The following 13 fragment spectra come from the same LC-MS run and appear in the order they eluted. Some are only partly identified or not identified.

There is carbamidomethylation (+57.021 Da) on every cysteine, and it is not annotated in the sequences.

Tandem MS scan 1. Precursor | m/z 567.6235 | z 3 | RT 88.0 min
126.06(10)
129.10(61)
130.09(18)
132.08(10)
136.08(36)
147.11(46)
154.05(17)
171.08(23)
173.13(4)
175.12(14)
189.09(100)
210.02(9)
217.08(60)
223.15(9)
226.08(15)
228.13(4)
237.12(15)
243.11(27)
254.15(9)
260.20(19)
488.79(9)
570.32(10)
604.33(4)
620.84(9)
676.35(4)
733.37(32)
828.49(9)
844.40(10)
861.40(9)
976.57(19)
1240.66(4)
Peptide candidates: {"SENQTYDSSSIKVLK selected as M+2": "90%"}
Chemical formula: C72H119N19O28
Monoisotopic mass: 1697.8472 Da
Intensity explained: 72%
Species: Pseudomonas putida
Neutral mass: 1699.849 Da (M+2 peak)
Fragment assignments:
126.06(10) <none>
129.10(61) <y1-H2O>
130.09(18) <y1-NH3>
132.08(10) <none>
136.08(36) <imm. Y>
147.11(46) <y1>
154.05(17) <none>
171.08(23) <none>
173.13(4) <none>
175.12(14) <none>
189.09(100) <a2>
210.02(9) <none>
217.08(60) <b2>
223.15(9) <none>
226.08(15) <none>
228.13(4) <none>
237.12(15) <none>
243.11(27) <internal-NQ>
254.15(9) <none>
260.20(19) <y2>
488.79(9) <y9(2+)>
570.32(10) <y10(2+)>
604.33(4) <none>
620.84(9) <y11(2+)>
676.35(4) <y12-NH3(2+)>
733.37(32) <y13-NH3(2+)>
828.49(9) <none>
844.40(10) <none>
861.40(9) <none>
976.57(19) <y9>
1240.66(4) <none>

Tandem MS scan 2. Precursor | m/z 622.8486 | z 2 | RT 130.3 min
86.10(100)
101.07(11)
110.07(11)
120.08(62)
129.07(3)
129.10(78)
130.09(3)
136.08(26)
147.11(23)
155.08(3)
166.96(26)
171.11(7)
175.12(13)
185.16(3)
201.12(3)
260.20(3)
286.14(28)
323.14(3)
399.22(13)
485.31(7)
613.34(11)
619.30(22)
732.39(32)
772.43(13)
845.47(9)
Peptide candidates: {"ADVLILGETGAGK selected as M+1": "90%"}
Chemical formula: C54H94N14O19
Monoisotopic mass: 1242.6820 Da
Intensity explained: 64%
Species: Pseudomonas putida
Neutral mass: 1243.683 Da (M+1 peak)
Fragment assignments:
86.10(100) <imm. L/I>
101.07(11) <internal-GA-CO>
110.07(11) <none>
120.08(62) <none>
129.07(3) <internal-GA>
129.10(78) <y1-H2O>
130.09(3) <y1-NH3>
136.08(26) <none>
147.11(23) <y1>
155.08(3) <none>
166.96(26) <none>
171.11(7) <internal-LG>
175.12(13) <none>
185.16(3) <none>
201.12(3) <none>
260.20(3) <none>
286.14(28) <b3>
323.14(3) <none>
399.22(13) <b4>
485.31(7) <none>
613.34(11) <none>
619.30(22) <y7>
732.39(32) <y8>
772.43(13) <none>
845.47(9) <y9>

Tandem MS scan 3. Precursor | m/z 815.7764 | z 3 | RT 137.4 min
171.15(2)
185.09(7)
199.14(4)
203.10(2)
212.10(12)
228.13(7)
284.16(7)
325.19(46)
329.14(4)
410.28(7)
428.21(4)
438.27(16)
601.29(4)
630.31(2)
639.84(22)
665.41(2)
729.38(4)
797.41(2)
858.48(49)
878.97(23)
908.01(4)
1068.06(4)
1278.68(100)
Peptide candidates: {"TTVQEAVPNLIPTQDATPRPAPK selected as M+1": "60%", "something else": "40%"}
Neutral mass: 2444.307 Da (M+1 peak)
Fragment assignments:
171.15(2) <none>
185.09(7) <b2-H2O>
199.14(4) <none>
203.10(2) <b2>
212.10(12) <internal-PN>
228.13(7) <internal-VQ>
284.16(7) <b3-H2O>
325.19(46) <internal-PNL>
329.14(4) <internal-QEA>
410.28(7) <none>
428.21(4) <internal-VQEA>
438.27(16) <internal-PNLI>
601.29(4) <none>
630.31(2) <b6>
639.84(22) <y12(2+)>
665.41(2) <y6>
729.38(4) <b7>
797.41(2) <none>
858.48(49) <y16(2+)>
878.97(23) <none>
908.01(4) <y17(2+)>
1068.06(4) <none>
1278.68(100) <y12>

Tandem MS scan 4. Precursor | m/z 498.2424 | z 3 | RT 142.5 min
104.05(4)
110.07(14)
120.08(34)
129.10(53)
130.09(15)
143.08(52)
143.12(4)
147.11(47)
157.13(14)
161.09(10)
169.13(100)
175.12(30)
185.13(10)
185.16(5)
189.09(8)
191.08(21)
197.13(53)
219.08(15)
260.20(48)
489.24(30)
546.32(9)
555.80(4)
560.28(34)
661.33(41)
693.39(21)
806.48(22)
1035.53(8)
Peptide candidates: {"SMEALEGLTANAER selected as M+1": "90%"}
Chemical formula: C60H102N18O24S
Monoisotopic mass: 1490.7035 Da
Intensity explained: 25%
Species: Pseudomonas putida
Neutral mass: 1491.705 Da (M+1 peak)
Fragment assignments:
104.05(4) <imm. M>
110.07(14) <none>
120.08(34) <none>
129.10(53) <none>
130.09(15) <none>
143.08(52) <none>
143.12(4) <none>
147.11(47) <none>
157.13(14) <none>
161.09(10) <none>
169.13(100) <none>
175.12(30) <y1>
185.13(10) <none>
185.16(5) <none>
189.09(8) <none>
191.08(21) <a2>
197.13(53) <none>
219.08(15) <b2>
260.20(48) <none>
489.24(30) <y4>
546.32(9) <none>
555.80(4) <none>
560.28(34) <y5>
661.33(41) <y6>
693.39(21) <none>
806.48(22) <none>
1035.53(8) <none>

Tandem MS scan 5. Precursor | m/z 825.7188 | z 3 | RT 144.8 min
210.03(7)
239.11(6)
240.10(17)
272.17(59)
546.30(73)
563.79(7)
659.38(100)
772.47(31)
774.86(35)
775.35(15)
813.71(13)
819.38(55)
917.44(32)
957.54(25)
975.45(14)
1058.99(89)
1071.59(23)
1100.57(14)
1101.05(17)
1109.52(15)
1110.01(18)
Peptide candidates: {"QQTPADWVYVNHFDDTREPR selected as M+1": "90%"}
Chemical formula: C109H156N32O35
Monoisotopic mass: 2473.1411 Da
Intensity explained: 46%
Species: Pseudomonas putida
Neutral mass: 2474.135 Da (M+1 peak)
Fragment assignments:
210.03(7) <none>
239.11(6) <b2-H2O>
240.10(17) <b2-NH3>
272.17(59) <y2>
546.30(73) <none>
563.79(7) <none>
659.38(100) <none>
772.47(31) <none>
774.86(35) <y12(2+)>
775.35(15) <none>
813.71(13) <none>
819.38(55) <prec-H2O(3+)>
917.44(32) <y14(2+)>
957.54(25) <none>
975.45(14) <none>
1058.99(89) <y17(2+)>
1071.59(23) <none>
1100.57(14) <none>
1101.05(17) <none>
1109.52(15) <y18(2+)>
1110.01(18) <none>

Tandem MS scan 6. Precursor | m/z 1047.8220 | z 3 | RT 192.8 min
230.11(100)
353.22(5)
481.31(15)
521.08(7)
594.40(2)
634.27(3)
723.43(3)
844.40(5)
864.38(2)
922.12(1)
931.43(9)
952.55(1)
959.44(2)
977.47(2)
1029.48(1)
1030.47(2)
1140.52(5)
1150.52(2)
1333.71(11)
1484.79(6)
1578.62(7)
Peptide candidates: {"YGAEGEGLSLYCYDPDGNQVELKGPVVPGG selected as M+1": "55%", "something else": "45%"}
Neutral mass: 3140.444 Da (M+1 peak)
Fragment assignments:
230.11(100) <y3>
353.22(5) <internal-GPVV>
481.31(15) <none>
521.08(7) <none>
594.40(2) <none>
634.27(3) <none>
723.43(3) <none>
844.40(5) <none>
864.38(2) <b9>
922.12(1) <none>
931.43(9) <none>
952.55(1) <y10>
959.44(2) <b10-H2O>
977.47(2) <b10>
1029.48(1) <none>
1030.47(2) <none>
1140.52(5) <b11>
1150.52(2) <none>
1333.71(11) <y14-NH3>
1484.79(6) <none>
1578.62(7) <b14>

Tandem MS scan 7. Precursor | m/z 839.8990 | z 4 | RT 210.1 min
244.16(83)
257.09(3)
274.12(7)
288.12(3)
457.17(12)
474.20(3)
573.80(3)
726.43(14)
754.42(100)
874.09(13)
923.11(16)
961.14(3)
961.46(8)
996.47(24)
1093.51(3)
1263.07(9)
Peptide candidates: {"WSEALFGYTIGHPDGDLSFDERDSAPFVPK selected as M+3": "60%", "something else": "40%"}
Neutral mass: 3355.567 Da (M+3 peak)
Fragment assignments:
244.16(83) <y2>
257.09(3) <none>
274.12(7) <b2>
288.12(3) <internal-SEA>
457.17(12) <none>
474.20(3) <b4>
573.80(3) <none>
726.43(14) <none>
754.42(100) <none>
874.09(13) <y24(3+)>
923.11(16) <y25(3+)>
961.14(3) <none>
961.46(8) <none>
996.47(24) <y18(2+)>
1093.51(3) <y20(2+)>
1263.07(9) <none>

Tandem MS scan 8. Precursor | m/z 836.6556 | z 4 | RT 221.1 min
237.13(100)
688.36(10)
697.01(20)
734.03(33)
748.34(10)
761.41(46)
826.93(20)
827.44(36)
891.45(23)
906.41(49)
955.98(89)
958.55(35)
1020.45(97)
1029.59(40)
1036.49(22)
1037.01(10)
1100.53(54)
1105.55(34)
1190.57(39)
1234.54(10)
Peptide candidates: {"VHPTELPHLQQQLMEELEGLNASDESIER selected as M+1": "45%", "VHPTELPHLQQQLMEEIEGLNASDESIER selected as M+1": "45%"}
These differ only by I and L, which have the same mass.
Neutral mass: 3342.593 Da (M+1 peak)
Fragment assignments under the best match:
237.13(100) <b2>
688.36(10) <none>
697.01(20) <none>
734.03(33) <none>
748.34(10) <y6>
761.41(46) <b13(2+)>
826.93(20) <b14(2+)>
827.44(36) <b14(2+)+i>
891.45(23) <b15(2+)>
906.41(49) <y8>
955.98(89) <b16(2+)>
958.55(35) <none>
1020.45(97) <y9>
1029.59(40) <none>
1036.49(22) <none>
1037.01(10) <none>
1100.53(54) <none>
1105.55(34) <b19(2+)>
1190.57(39) <y11>
1234.54(10) <none>

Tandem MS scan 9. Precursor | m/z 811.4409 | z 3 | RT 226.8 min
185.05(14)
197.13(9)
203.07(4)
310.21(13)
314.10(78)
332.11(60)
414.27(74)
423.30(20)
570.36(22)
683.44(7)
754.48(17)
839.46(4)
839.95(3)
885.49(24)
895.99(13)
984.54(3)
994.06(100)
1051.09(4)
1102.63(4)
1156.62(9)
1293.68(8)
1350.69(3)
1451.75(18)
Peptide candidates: {"DSELPVLLITGHGDVPLAVQAMR selected as M+1": "90%"}
Chemical formula: C107H179N29O33S
Monoisotopic mass: 2430.2941 Da
Intensity explained: 74%
Species: Pseudomonas putida
Neutral mass: 2431.301 Da (M+1 peak)
Fragment assignments:
185.05(14) <b2-H2O>
197.13(9) <internal-PV>
203.07(4) <b2>
310.21(13) <internal-LPV>
314.10(78) <b3-H2O>
332.11(60) <b3>
414.27(74) <none>
423.30(20) <internal-LPVL>
570.36(22) <none>
683.44(7) <none>
754.48(17) <none>
839.46(4) <y16(2+)>
839.95(3) <none>
885.49(24) <y8>
895.99(13) <y17(2+)>
984.54(3) <none>
994.06(100) <y19(2+)>
1051.09(4) <none>
1102.63(4) <none>
1156.62(9) <y11>
1293.68(8) <y12>
1350.69(3) <y13>
1451.75(18) <y14>

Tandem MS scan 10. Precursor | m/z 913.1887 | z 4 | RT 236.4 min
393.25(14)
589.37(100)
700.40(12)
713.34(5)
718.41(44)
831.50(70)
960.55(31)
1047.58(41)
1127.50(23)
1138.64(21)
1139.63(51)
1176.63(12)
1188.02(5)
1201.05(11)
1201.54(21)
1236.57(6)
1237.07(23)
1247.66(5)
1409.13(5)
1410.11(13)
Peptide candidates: {"LIMDMLDEACRKDPSLDSYFAESELEPVFVK selected as M+2": "90%"}
Chemical formula: C161H251N37O53S3
Monoisotopic mass: 3646.7245 Da
Intensity explained: 81%
Species: Pseudomonas putida
Neutral mass: 3648.726 Da (M+2 peak)
Fragment assignments:
393.25(14) <y3>
589.37(100) <y5>
700.40(12) <y6-H2O>
713.34(5) <none>
718.41(44) <y6>
831.50(70) <y7>
960.55(31) <y8>
1047.58(41) <y9>
1127.50(23) <b19(2+)>
1138.64(21) <none>
1139.63(51) <none>
1176.63(12) <y10>
1188.02(5) <none>
1201.05(11) <b20(2+)>
1201.54(21) <b20(2+)+i>
1236.57(6) <b21(2+)>
1237.07(23) <b21(2+)+i>
1247.66(5) <y11>
1409.13(5) <b24(2+)>
1410.11(13) <none>

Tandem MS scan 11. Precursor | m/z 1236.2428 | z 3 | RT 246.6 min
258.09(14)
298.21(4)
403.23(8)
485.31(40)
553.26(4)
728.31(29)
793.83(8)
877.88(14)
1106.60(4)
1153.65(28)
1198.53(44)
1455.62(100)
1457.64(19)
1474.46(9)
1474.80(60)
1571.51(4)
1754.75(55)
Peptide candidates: {"WVLSTSIIGDGDTLSFGTTPAMPCPASGFGEGSFDK selected as M+1": "60%", "something else": "40%"}
Neutral mass: 3705.707 Da (M+1 peak)
Fragment assignments:
258.09(14) <internal-PC>
298.21(4) <none>
403.23(8) <none>
485.31(40) <none>
553.26(4) <y5>
728.31(29) <y14(2+)>
793.83(8) <y15(2+)>
877.88(14) <y17(2+)>
1106.60(4) <none>
1153.65(28) <none>
1198.53(44) <y12>
1455.62(100) <y14>
1457.64(19) <none>
1474.46(9) <none>
1474.80(60) <none>
1571.51(4) <none>
1754.75(55) <y17>

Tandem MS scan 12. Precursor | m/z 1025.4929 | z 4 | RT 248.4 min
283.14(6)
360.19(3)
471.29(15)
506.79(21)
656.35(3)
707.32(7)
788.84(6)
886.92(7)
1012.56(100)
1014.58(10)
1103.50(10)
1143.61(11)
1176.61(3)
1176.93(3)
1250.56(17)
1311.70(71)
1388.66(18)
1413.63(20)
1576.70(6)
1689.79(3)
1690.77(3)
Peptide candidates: {"KMTEEQQDIFYYITVM(+15.99)NESYQQPAMPAGVEEGIIK selected as M+2": "55%", "something else": "45%"}
Neutral mass: 4097.942 Da (M+2 peak)
Fragment assignments:
283.14(6) <none>
360.19(3) <none>
471.29(15) <none>
506.79(21) <y10(2+)>
656.35(3) <y13(2+)>
707.32(7) <b11(2+)>
788.84(6) <b12(2+)>
886.92(7) <b14-H2O(2+)>
1012.56(100) <y10>
1014.58(10) <none>
1103.50(10) <b9>
1143.61(11) <y11>
1176.61(3) <none>
1176.93(3) <none>
1250.56(17) <b10>
1311.70(71) <y13>
1388.66(18) <none>
1413.63(20) <b11>
1576.70(6) <b12>
1689.79(3) <b13>
1690.77(3) <none>

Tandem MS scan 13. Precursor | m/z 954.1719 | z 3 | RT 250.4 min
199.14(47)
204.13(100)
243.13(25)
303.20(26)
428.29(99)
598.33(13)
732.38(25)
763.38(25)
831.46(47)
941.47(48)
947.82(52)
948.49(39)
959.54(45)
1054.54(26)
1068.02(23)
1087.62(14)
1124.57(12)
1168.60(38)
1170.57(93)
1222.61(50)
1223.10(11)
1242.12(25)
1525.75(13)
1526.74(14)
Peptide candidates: {"LGRGVDDLDLNLEDFVQKVNSDLVGK selected as M+2": "90%"}
Chemical formula: C124H204N34O43
Monoisotopic mass: 2857.4822 Da
Intensity explained: 55%
Species: Pseudomonas putida
Neutral mass: 2859.494 Da (M+2 peak)
Fragment assignments:
199.14(47) <none>
204.13(100) <y2>
243.13(25) <internal-LE>
303.20(26) <y3>
428.29(99) <none>
598.33(13) <b6>
732.38(25) <y7>
763.38(25) <b14(2+)>
831.46(47) <y8>
941.47(48) <b9>
947.82(52) <prec-NH3(3+)>
948.49(39) <none>
959.54(45) <y9>
1054.54(26) <b10>
1068.02(23) <none>
1087.62(14) <y10>
1124.57(12) <none>
1168.60(38) <b11>
1170.57(93) <none>
1222.61(50) <none>
1223.10(11) <none>
1242.12(25) <none>
1525.75(13) <b14>
1526.74(14) <none>

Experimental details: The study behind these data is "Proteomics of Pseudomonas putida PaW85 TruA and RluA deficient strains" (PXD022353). Biological source: Pseudomonas putida KT2440. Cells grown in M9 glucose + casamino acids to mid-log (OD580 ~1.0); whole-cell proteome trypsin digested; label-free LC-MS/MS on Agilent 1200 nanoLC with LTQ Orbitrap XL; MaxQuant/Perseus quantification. Recorded for this sample: strain: PaW85 (KT2440 isogenic); material: whole cells; genotype: truA deletion; medium: M9 glucose + casamino acids; time: mid-log phase. Protein cleavage by trypsin. The peptides were measured on LTQ Orbitrap XL.